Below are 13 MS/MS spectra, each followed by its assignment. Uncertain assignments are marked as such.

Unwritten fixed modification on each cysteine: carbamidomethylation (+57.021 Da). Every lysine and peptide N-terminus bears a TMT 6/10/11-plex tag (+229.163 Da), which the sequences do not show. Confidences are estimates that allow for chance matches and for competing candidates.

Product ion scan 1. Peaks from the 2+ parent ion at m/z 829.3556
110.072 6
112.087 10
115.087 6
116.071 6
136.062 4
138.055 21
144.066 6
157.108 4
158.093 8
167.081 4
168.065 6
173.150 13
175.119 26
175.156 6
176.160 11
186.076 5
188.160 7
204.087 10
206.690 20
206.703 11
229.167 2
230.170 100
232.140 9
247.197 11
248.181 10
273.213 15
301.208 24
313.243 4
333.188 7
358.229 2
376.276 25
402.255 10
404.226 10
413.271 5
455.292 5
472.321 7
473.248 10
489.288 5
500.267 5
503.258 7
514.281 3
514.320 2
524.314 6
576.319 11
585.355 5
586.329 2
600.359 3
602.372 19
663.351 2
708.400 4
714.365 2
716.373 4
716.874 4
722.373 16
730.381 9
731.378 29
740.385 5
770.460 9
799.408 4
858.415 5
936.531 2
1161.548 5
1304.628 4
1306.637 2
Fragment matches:
175.119  y1+
232.140  y2+
333.188  y3+
404.226  y4+
301.208  b1+
402.255  b2+
489.288  b3+
576.319  b4+
663.351  b5+
157.108  y1-H2O+
158.093  y1-NH3+
473.248  y5-H3PO4+
586.329  y6-H3PO4+
730.381  y8-H3PO4+
273.213  a1+
112.087  Imm-R-NH3
230.170  cleaved tag
Proposed sequence: ATSSSS[+79.9663]GSLS[+79.9663]ATGR
Confidence: 80%
Not ruled out: ATSSS[+79.9663]SGSLS[+79.9663]ATGR (10%)

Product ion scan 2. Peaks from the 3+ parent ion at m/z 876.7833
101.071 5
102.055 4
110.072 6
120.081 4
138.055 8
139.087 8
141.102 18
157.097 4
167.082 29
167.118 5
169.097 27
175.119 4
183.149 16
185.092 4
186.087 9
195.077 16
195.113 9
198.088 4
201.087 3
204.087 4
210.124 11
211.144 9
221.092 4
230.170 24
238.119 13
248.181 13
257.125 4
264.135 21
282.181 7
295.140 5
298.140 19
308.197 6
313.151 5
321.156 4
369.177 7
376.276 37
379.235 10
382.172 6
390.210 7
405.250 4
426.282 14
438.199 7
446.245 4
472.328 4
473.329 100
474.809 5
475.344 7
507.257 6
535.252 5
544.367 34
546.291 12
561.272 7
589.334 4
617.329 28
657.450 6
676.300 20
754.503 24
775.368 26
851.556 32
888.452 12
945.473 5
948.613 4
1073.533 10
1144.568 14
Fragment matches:
376.276  y1+
473.329  y2+
544.367  y3+
657.450  y4+
754.503  y5+
851.556  y6+
426.282  y6++
948.613  y7+
474.809  y7++
446.245  b2+
561.272  b3+
676.300  b4+
775.368  b5+
888.452  b6+
945.473  b7+
1073.533  b8+
1144.568  b9+
141.102  int(AP-CO)
167.118  int(PP-CO)
169.097  int(AP)
183.149  int(PI-CO)
186.087  int(GQ)
195.113  int(PP)
201.087  int(AE)
211.144  int(PI)
257.125  int(GQA)
282.181  int(PIA)
298.140  int(PAE)
308.197  int(PPI)
369.177  int(APAE)
379.235  int(PPIA)
405.250  int(PPPI)
101.071  Imm-Q
102.055  Imm-E
230.170  cleaved tag
Proposed sequence: TDDDVIGQAPAEAS[+79.9663]PPPIAPK picked at isotope +1
Confidence: 99%
Not ruled out: none found
Formula: C107[13C]8H186N25[15N]2O40P; Bonds covered: 15 of 20

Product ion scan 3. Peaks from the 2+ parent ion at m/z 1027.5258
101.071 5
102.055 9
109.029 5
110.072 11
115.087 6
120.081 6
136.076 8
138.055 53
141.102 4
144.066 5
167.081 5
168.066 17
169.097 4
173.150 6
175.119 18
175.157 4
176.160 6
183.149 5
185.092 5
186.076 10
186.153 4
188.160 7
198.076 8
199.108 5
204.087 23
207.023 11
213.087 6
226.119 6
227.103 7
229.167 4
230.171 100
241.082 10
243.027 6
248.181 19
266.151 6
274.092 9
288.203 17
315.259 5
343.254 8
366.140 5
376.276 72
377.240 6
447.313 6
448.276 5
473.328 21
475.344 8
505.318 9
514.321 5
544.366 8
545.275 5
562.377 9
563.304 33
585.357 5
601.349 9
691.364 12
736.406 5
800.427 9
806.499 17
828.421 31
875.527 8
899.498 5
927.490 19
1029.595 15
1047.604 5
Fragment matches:
376.276  y1+
475.344  y2+
562.377  y3+
806.499  y5+
377.240  b1+
448.276  b2+
563.304  b3+
691.364  b4+
828.421  b5+
927.490  b6+
544.366  y3-H2O+
875.527  y6-H3PO4+
1029.595  y8-H3PO4+
800.427  a5+
899.498  a6+
101.071  Imm-Q
110.072  Imm-H
120.081  Imm-F
230.171  cleaved tag
Proposed sequence: FADQHVPGS[+79.9663]PFSVK
Confidence: 99%
Not ruled out: none found
Formula: C86[13C]8H143N20[15N]2O27P; Bonds covered: 10 of 13

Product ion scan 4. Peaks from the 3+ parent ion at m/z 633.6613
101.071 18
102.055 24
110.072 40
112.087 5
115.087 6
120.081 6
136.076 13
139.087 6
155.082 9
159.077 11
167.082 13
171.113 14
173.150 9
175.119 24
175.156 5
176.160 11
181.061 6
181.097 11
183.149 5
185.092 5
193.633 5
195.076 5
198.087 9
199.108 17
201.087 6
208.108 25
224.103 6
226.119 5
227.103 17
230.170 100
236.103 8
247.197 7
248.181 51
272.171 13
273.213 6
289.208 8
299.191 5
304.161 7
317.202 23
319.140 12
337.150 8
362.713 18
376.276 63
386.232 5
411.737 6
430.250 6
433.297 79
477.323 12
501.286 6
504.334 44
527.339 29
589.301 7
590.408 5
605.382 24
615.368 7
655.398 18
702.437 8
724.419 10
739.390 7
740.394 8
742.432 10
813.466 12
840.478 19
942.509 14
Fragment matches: nothing assigned
Proposed sequence: no peptide assigned

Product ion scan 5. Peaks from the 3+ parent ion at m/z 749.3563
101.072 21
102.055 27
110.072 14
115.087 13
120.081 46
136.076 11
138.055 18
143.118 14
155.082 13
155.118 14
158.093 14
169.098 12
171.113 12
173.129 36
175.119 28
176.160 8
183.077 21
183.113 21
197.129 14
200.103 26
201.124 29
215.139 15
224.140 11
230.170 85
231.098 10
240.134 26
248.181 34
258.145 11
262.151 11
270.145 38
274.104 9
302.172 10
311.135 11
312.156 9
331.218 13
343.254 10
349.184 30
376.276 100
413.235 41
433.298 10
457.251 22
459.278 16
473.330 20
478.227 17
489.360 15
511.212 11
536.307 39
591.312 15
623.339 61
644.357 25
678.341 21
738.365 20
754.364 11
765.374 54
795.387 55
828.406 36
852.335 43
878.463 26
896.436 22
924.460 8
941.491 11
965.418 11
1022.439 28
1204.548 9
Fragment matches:
175.119  y1+
262.151  y2+
349.184  y3+
478.227  y4+
591.312  y5+
678.341  y6+
765.374  y7+
878.463  y8+
331.218  b1+
459.278  b2+
644.357  b4+
158.093  y1-NH3+
828.406  b6-H3PO4+
941.491  b7-H3PO4+
1022.439  b7-NH3+
101.072  Imm-Q
102.055  Imm-E
230.170  cleaved tag
Proposed sequence: TQGQDS[+79.9663]LEAQLSSLESSR picked at isotope +1
Confidence: 99%
Not ruled out: none found
Formula: C85[13C]4H151N25[15N]O39P; Bonds covered: 11 of 17

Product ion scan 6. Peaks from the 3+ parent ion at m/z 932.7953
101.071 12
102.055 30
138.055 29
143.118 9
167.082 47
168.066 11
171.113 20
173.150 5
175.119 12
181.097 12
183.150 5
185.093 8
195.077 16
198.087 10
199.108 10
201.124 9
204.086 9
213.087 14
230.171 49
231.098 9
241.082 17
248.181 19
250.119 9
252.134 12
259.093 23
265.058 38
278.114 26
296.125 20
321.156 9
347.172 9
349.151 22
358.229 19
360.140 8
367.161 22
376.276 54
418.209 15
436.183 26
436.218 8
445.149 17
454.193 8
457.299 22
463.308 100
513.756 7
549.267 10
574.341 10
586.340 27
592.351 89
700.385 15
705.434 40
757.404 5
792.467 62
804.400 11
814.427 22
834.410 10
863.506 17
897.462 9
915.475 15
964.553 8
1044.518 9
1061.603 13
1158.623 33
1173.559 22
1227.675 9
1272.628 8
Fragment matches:
376.276  y1+
463.308  y2+
592.351  y3+
705.434  y4+
792.467  y5+
863.506  y6+
964.553  y7+
1061.603  y8+
358.229  b1+
457.299  b2+
586.340  b3+
700.385  b4+
757.404  b5+
814.427  b6+
915.475  b7+
1044.518  b8+
1173.559  b9+
1272.628  b10+
574.341  y3-H2O+
1227.675  y10-H3PO4+
897.462  b7-H2O+
143.118  int(VA-CO)
171.113  int(VA)
181.097  int(PT-H2O)
199.108  int(PT)
201.124  int(SL)
213.087  int(TE-H2O)
231.098  int(TE)
241.082  int(EE-H2O)
259.093  int(EE)
265.058  int(PS[+79.9663])
360.140  int(TEE)
101.071  Imm-Q
102.055  Imm-E
230.171  cleaved tag
Proposed sequence: QVENGGTEEVAQPS[+79.9663]PTASLESK
Confidence: 99%
Not ruled out: none found
Formula: C109[13C]8H193N28[15N]2O46P; Bonds covered: 18 of 21

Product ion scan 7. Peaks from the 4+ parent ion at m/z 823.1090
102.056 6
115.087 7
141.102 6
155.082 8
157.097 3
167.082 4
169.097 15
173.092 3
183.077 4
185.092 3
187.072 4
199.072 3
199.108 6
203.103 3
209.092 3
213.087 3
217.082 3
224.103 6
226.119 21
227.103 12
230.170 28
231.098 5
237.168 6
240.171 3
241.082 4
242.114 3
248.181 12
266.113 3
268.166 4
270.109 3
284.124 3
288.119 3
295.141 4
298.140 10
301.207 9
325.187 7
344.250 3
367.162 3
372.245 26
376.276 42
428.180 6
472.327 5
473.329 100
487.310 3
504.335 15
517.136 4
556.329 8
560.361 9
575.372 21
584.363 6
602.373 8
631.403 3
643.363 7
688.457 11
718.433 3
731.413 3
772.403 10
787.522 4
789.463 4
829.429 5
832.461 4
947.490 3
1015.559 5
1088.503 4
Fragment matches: nothing assigned
Proposed sequence: unknown

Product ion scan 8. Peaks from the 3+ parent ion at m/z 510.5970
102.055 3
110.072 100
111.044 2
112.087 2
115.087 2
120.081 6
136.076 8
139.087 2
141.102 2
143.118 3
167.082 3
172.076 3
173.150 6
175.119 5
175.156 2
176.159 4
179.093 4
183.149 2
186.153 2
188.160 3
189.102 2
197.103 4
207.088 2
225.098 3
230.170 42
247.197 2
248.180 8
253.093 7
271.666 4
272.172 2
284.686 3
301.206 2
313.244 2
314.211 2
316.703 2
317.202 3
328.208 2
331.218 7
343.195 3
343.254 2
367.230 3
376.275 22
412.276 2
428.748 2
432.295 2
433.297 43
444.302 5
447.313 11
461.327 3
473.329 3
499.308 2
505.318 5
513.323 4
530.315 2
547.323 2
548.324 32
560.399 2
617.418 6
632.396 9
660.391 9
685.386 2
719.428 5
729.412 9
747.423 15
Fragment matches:
376.275  y1+
433.297  y2+
548.324  y3+
685.386  y4+
343.195  y4++
331.218  b1+
444.302  b2+
530.315  y3-H2O+
513.323  b3-H3PO4+
660.391  b4-H3PO4+
747.423  b5-H3PO4+
197.103  int(SH-CO)
207.088  int(SH-H2O)
225.098  int(SH)
253.093  int(HD)
110.072  Imm-H
120.081  Imm-F
230.170  cleaved tag
Proposed sequence: TLS[+79.9663]FSHDGK
Confidence: 85%
Not ruled out: TLSFS[+79.9663]HDGK (15%)
Formula: C59[13C]8H107N14[15N]2O22P; Bonds covered: 6 of 8

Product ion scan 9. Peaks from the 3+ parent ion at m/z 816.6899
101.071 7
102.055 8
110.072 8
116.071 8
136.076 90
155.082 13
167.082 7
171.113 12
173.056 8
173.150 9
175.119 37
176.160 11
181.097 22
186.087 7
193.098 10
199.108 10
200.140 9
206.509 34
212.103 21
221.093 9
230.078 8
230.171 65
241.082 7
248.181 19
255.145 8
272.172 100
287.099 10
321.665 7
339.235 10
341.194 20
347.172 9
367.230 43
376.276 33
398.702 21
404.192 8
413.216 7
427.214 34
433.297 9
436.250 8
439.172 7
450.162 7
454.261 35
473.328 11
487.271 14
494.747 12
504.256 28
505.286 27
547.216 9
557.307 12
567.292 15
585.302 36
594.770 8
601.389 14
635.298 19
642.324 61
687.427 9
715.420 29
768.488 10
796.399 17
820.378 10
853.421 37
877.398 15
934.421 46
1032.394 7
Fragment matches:
175.119  y1+
272.172  y2+
439.172  y3+
1032.394  y9+
367.230  b1+
454.261  b2+
585.302  b3+
642.324  b4+
321.665  b4++
796.399  b6+
398.702  b6++
853.421  b7+
427.214  b7++
594.770  b10++
255.145  y2-NH3+
341.194  y3-H3PO4+
504.256  y4-H3PO4+
635.298  y5-H3PO4+
820.378  y7-H3PO4+
877.398  y8-H3PO4+
934.421  y9-H3PO4+
436.250  b2-H2O+
567.292  b3-H2O+
339.235  a1+
557.307  a3+
155.082  int(GP)
171.113  int(LG)
173.056  int(GD)
186.087  int(GQ)
193.098  int(GY-CO)
212.103  int(GPG)
221.093  int(GY)
230.078  int(DN)
287.099  int(GDN)
450.162  int(YGDN)
547.216  int(PGGYGD)
101.071  Imm-Q
110.072  Imm-H
136.076  Imm-Y
230.171  cleaved tag
Proposed sequence: HSMGPGGYGDNLGGGQMYS[+79.9663]PR picked at isotope +1
Confidence: 99%
Not ruled out: none found
Formula: C97[13C]4H153N29[15N]O35PS2; Bonds covered: 11 of 20

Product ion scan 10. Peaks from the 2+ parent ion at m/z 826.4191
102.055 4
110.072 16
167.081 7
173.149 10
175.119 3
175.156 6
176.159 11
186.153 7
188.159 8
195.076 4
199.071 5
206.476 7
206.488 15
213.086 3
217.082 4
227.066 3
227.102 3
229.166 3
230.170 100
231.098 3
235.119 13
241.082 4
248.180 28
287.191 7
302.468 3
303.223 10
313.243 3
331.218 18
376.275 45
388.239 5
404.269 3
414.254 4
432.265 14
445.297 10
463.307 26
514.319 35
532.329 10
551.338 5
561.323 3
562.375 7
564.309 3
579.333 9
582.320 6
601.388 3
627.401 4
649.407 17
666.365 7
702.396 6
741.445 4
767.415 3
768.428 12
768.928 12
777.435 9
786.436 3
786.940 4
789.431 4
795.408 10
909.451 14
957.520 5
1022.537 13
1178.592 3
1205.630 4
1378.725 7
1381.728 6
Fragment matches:
376.275  y1+
463.307  y2+
331.218  b1+
432.265  b2+
579.333  b3+
666.365  b4+
795.408  b5+
909.451  b6+
1022.537  b7+
445.297  y2-H2O+
532.329  y3-H3PO4+
414.254  b2-H2O+
561.323  b3-H2O+
1178.592  b9-H3PO4+
303.223  a1+
404.269  a2+
551.338  a3+
767.415  a5+
777.435  prec-H3PO4++
102.055  Imm-E
230.170  cleaved tag
Proposed sequence: TTFSENLS[+79.9663]SK
Confidence: 80%
Not ruled out: TTFSENLSS[+79.9663]K (15%)

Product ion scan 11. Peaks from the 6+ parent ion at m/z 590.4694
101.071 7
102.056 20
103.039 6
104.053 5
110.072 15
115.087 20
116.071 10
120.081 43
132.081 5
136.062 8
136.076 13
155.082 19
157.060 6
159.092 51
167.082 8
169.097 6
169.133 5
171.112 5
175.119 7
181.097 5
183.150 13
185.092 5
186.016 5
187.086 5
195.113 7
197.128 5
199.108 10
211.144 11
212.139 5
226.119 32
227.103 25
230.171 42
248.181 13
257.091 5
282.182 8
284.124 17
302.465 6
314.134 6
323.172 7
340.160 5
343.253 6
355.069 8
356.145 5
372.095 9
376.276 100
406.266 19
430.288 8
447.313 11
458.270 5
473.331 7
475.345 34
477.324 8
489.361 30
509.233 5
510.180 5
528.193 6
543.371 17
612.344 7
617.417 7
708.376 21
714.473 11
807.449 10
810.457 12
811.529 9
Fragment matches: nothing assigned
Proposed sequence: no confident match

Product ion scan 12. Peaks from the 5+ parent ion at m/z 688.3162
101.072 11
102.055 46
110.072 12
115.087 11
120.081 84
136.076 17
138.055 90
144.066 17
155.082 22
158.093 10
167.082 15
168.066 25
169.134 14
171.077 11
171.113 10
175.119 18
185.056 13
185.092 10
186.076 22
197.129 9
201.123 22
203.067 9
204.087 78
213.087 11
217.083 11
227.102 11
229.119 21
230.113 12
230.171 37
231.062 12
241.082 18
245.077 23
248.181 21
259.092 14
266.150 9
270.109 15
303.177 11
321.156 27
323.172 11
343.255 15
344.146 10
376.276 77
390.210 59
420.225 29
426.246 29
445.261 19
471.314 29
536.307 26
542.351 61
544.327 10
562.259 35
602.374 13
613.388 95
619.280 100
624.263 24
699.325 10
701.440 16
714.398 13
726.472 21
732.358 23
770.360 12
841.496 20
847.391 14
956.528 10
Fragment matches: nothing assigned
Proposed sequence: no confident match

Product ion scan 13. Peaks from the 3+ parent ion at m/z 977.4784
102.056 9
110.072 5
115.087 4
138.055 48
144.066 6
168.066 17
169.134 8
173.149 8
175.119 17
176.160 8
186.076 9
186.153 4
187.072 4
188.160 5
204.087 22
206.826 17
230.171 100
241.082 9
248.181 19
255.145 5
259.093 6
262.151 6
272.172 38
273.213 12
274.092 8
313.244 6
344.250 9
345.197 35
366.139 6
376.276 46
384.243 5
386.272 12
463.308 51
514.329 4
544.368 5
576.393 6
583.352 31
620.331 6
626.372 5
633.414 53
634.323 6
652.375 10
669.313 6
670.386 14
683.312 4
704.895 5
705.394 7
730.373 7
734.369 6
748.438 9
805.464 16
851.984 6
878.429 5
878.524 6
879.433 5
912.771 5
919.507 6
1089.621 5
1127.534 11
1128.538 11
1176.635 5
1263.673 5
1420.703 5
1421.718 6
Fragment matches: nothing assigned
Proposed sequence: no peptide assigned

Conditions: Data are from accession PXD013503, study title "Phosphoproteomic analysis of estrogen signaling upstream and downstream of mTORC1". The sample under study is from Homo sapiens. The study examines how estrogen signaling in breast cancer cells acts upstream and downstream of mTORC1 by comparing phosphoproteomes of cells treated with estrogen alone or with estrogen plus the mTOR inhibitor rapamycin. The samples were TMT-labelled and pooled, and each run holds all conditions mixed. The mass spectrometer was Q Exactive.